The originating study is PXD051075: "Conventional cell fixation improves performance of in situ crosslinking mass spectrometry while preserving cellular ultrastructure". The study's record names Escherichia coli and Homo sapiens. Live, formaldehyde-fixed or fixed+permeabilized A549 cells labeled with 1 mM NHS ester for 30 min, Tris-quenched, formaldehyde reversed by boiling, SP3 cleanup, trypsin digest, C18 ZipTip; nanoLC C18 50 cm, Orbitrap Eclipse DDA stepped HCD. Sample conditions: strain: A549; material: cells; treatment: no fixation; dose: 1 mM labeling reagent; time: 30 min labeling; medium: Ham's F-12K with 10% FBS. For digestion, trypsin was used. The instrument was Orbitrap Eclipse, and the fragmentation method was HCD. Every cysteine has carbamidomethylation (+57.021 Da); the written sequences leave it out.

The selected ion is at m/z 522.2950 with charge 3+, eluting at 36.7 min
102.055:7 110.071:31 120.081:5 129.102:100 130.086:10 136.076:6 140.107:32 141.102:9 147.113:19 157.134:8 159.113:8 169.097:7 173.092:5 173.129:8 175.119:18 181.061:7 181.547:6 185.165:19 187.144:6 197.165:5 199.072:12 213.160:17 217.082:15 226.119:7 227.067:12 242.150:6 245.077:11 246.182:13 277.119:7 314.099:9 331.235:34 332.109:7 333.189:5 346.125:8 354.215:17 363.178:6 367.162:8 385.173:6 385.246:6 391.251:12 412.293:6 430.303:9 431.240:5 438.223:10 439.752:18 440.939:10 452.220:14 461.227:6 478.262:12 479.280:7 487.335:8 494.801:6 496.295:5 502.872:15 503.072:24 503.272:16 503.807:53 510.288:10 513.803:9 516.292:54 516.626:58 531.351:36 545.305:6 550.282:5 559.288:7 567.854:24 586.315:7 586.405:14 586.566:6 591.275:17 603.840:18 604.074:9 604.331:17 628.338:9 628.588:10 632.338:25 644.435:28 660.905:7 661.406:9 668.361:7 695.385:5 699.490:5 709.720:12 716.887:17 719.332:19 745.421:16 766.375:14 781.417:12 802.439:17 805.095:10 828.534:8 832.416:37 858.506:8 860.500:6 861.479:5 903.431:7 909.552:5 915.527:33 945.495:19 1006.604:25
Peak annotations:
  147.113 y1
  331.235 y2
  430.303 y3
  531.351 y4
  644.435 y5
  391.251 y6++
  909.552 y8
  1006.604 y9
  503.807 y9++
  567.854 y10++
  660.905 y12++
  440.939 y12+++
  479.280 y13+++
  245.077 b2
  332.109 b3
  461.227 b9++
  129.102 y1-H2O
  130.086 y1-NH3
  412.293 y3-H2O
  494.801 y9-H2O++
  227.067 b2-H2O
  314.099 b3-H2O
  766.375 b8-H2O
  903.431 b9-H2O
  452.220 b9-H2O++
  559.288 b11-H2O++
  102.055 a1
  217.082 a2
  516.292 p-H2O+++
  226.119 internal PGA
  354.215 internal KPGA
  363.178 internal PGAH
  385.246 internal TVK(prop)
  110.071 imm. H
  516.626 p-H2O+++ isotope
  661.406 y12++ isotope
Ranked matches:
1. EDSVKPGAHLTVK(prop)K: 90%
Mods: propionylation on K13; Molecular formula: C69H117N19O22; Theoretical neutral mass: 1563.8621 Da; Precursor mass error: +0.7 ppm; Bonds covered: 12 of 13; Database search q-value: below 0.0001; Protein match: Heterogeneous nuclear ribonucleoprotein A3 (HNRNPA3, P51991); Location: 114-127; Organism: Homo sapiens; Observed mass: 1563.863 Da; Order not fixed by the main ion series: G7-A8